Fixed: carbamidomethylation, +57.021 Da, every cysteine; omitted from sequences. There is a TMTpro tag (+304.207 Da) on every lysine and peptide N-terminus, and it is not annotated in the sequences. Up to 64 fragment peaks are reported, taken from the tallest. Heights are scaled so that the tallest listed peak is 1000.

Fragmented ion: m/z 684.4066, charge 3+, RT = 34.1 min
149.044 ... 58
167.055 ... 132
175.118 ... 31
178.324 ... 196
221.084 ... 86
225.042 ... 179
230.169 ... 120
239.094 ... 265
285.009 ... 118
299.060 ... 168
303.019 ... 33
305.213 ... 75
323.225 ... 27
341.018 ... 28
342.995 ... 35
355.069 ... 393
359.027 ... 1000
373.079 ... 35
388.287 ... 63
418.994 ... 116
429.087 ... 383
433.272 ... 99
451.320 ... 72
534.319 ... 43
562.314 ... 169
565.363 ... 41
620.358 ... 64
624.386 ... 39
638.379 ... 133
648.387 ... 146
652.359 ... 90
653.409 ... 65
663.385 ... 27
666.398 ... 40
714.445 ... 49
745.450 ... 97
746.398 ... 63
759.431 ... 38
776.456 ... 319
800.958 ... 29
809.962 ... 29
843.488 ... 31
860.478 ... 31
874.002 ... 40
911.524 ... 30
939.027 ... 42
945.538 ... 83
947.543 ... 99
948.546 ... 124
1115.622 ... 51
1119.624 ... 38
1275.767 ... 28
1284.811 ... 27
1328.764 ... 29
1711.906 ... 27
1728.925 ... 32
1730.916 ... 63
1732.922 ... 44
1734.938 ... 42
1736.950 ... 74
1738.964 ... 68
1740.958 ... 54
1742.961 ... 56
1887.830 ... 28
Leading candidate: QEPSPKPNNK
ID confidence: confident, 99%
Mods: only the fixed ones | Theoretical neutral mass: 2050.1993 Da | Matched intensity: 19% | Cleavages seen: 6 of 9 | From protein: Cleavage and polyadenylation specificity factor subunit 7 (CPSF7, Q8N684) | Position in protein: 57-66 | Species: Homo sapiens
Peak identities:
305.213  tag ion
433.272  b1
451.320  y1
534.319  a2
562.314  b2
565.363  y2
638.379  b6^2
653.409  y6^2
745.450  y8^2
746.398  b4
759.431  y4-NH3
776.456  y4

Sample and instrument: Origin (species): Homo sapiens. The sample was digested using trypsin. Acquisition: HCD on Orbitrap Fusion Lumos.